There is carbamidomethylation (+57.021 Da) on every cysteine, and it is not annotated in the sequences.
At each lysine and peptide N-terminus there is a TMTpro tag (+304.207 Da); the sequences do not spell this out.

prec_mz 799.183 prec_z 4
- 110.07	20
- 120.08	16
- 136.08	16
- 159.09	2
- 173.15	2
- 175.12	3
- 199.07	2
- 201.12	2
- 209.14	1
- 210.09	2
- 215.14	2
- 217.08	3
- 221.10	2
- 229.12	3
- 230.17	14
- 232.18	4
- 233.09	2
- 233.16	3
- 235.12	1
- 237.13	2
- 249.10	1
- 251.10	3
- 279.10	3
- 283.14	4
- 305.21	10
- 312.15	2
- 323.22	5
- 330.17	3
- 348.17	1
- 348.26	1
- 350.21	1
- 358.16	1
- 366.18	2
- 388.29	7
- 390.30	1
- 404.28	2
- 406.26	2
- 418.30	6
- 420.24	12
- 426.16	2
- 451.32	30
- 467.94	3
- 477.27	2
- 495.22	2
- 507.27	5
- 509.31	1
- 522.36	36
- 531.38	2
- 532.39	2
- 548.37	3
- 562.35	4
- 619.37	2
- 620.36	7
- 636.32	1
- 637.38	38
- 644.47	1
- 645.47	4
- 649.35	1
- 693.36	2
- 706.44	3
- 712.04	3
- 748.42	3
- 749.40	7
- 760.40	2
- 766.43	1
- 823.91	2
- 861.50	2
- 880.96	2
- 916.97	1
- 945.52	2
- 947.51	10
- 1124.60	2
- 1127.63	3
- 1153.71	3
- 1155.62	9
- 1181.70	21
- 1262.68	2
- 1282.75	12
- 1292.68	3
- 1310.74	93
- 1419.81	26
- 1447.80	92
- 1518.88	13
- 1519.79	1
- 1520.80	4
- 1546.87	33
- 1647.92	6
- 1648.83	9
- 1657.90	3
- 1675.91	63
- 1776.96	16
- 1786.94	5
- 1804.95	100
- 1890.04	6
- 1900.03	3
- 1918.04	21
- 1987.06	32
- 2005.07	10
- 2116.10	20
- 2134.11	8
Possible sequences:
1. DSIEKEHVEEISELFYDAK, probability 99%
Modifications: only the fixed ones | Molecular formula: C125[13C]21H228N26[15N]6O46 | Theoretical neutral mass: 3192.7012 Da | Share of listed intensity explained: 86% | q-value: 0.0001 | From protein: RuvB-like 1 (Ruvbl1, P60122) | Position in protein: 423-441 | Organism: Mus musculus | Stretches of unproven order: F15-Y16
Marked peaks: {"110.07": "imm. H", "120.08": "imm. F", "136.08": "imm. Y", "199.07": "int(SE-H2O)", "201.12": "int(SI)", "209.14": "int(HV-CO)", "217.08": "int(SE)", "229.12": "int(VE)", "237.13": "int(HV)", "251.10": "int(YD-CO)", "279.10": "int(YD)", "305.21": "intact tag", "312.15": "int(SIE-H2O)", "330.17": "int(SIE)", "348.17": "int(EHV-H2O)", "358.16": "int(VEE)", "366.18": "int(EHV)", "420.24": "b1", "426.16": "int(FYD)", "451.32": "y1", "495.22": "int(EHVE)", "507.27": "b2", "522.36": "y2", "562.35": "int(EK)", "619.37": "y3-H2O", "620.36": "b3", "637.38": "y3", "712.04": "b13 3+", "749.40": "b4", "947.51": "y5", "1153.71": "a5", "1181.70": "b5", "1282.75": "a6", "1310.74": "b6", "1419.81": "a7", "1447.80": "b7", "1518.88": "a8", "1546.87": "b8", "1647.92": "a9", "1657.90": "b9-H2O", "1675.91": "b9", "1776.96": "a10", "1786.94": "b10-H2O", "1804.95": "b10", "1890.04": "a11", "1900.03": "b11-H2O", "1918.04": "b11", "1987.06": "b12-H2O", "2005.07": "b12", "2116.10": "b13-H2O", "2134.11": "b13"}

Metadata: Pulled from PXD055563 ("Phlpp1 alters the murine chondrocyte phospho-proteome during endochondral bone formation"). The biological source of the sample is Mus musculus. Recorded for this sample: material: chondrocytes; extract: total protein (unenriched); fraction: 08. The proteins were cleaved with trypsin. Source instrument: Orbitrap Fusion Lumos.